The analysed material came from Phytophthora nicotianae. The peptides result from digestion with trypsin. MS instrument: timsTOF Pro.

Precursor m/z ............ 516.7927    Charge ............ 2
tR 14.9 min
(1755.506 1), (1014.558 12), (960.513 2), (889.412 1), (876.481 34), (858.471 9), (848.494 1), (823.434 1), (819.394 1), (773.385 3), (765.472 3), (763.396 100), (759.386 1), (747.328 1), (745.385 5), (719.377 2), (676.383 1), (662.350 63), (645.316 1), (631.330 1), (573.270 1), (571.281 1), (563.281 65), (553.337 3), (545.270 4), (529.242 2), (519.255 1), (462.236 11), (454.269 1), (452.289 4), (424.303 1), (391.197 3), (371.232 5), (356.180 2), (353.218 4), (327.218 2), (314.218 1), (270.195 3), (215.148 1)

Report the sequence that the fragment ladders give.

The precursor appears at m/z 516.7927 with charge 2+; its neutral mass is 1031.571 Da.

The y series is read from the C-terminus and starts from water plus a proton (19.018):
y(n) 391.197: +372.179 = a stretch that the mass alone does not identify
y(n) 462.236: +71.039 = A
y(n) 563.281: +101.045 = T
y(n) 662.350: +99.069 = V
y(n) 763.396: +101.046 = T
y(n) 876.481: +113.085 = L/I
Delta mass, final y ion to intact peptide (MH+): 156.10 = a gap, perhaps R, or G + V

b ions in order from the N-terminus, measured from a proton (1.007):
b(n) 371.232: +370.225 = a stretch that the mass alone does not identify
b(n) 858.471: +487.239 = a stretch that the mass alone does not identify
How far from the last b ion to MH+ minus water? 156.10 = R

From b 858.471, y 391.197 and the neutral mass: 216.08 = a gap, perhaps D + T, or E + S

These steps get as far as (156.10 Da)LTVTA(216.08 Da)R, leaving the gaps open. Read L as L or I.

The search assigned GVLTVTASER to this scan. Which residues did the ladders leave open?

156.10: GV, 156.090 by calculation
216.08: SE, 216.075 by calculation
The peptide's calculated mass is 1031.561 Da.

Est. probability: 99%
Fragment matches: b4-18 (353.218) | b4 (371.232) | y3 (391.197) | b5-18 (452.289) | y4 (462.236) | y5-18 (545.270) | b6-18 (553.337) | y5 (563.281) | y6-17 (645.316) | y6 (662.350) | y7-18 (745.385) | y7 (763.396) | b9 (858.471) | y8 (876.481)